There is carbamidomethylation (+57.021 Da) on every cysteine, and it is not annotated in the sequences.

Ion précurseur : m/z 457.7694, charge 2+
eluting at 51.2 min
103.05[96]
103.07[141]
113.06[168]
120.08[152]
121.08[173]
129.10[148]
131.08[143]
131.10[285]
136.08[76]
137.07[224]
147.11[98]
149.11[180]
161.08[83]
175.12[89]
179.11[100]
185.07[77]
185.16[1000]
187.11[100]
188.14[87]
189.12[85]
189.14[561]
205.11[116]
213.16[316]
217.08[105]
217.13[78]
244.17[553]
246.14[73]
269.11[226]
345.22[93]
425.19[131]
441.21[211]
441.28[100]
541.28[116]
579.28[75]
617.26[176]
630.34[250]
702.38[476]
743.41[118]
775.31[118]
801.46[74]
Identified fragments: 129.10 (y(1)-H2O), 147.11 (y(1)), 185.16 (a(2)), 213.16 (b(2)), 244.17 (y(2)), 702.38 (y(8))
Match: LVGSGSAVPK
Chance of being right: 0.90
Modifications: none
Elemental formula: C40H71N11O13
Calculated mass: 913.5233 Da
Error: +1.1 ppm
Explained intensity: 35%
Order not shown by the fragments: L1-V2, G3-V8

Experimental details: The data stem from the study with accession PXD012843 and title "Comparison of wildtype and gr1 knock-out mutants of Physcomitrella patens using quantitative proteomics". Derived from Physcomitrium patens. Sample conditions: material: protonema; treatment: low light; mixed genotypes: wild type background (plastid roGFP2 sensor line) and gr1 knockout. Protein cleavage by trypsin. Fragment spectra were generated by HCD and measured on Q Exactive.